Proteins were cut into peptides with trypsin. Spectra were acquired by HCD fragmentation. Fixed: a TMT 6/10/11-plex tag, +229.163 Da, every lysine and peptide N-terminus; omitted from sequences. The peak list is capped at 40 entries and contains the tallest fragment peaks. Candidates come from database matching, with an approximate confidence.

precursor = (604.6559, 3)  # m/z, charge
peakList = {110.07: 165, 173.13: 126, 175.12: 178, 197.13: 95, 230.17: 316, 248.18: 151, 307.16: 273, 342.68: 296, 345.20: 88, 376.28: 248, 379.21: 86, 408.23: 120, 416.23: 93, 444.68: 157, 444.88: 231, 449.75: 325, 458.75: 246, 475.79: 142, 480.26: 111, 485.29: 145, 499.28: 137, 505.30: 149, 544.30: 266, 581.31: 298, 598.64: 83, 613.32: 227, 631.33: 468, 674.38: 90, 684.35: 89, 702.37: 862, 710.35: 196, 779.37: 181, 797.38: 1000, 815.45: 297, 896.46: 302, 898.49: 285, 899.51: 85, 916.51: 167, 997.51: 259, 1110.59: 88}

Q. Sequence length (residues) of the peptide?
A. Residues: 15.

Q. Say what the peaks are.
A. 175.12 -> y1, 379.21 -> y3, 480.26 -> y4, 581.31 -> y5, 710.35 -> y6, 797.38 -> y7, 896.46 -> y8, 997.51 -> y9, 1110.59 -> y10, 345.20 -> b1, 416.23 -> b2, 544.30 -> b3, 631.33 -> b4, 702.37 -> b5, 815.45 -> b6, 916.51 -> b7, 779.37 -> y7-H2O, 613.32 -> b4-H2O, 684.35 -> b5-H2O, 898.49 -> b7-H2O, 674.38 -> a5, 598.64 -> p-H2O+++, 230.17 -> tag ion

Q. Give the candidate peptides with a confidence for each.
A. DAQSALTVSETTFGR
P(correct): 99%

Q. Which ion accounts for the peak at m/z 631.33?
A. m/z 631.33 represents b4, namely the first 4 residues (DAQS), charge 1+.

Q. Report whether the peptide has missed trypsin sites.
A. It has none.

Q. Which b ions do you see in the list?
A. b1, b2, b3, b4, b5, b6 and b7.

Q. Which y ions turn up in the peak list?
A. y1, y3, y4, y5, y6, y7, y8, y9 and y10.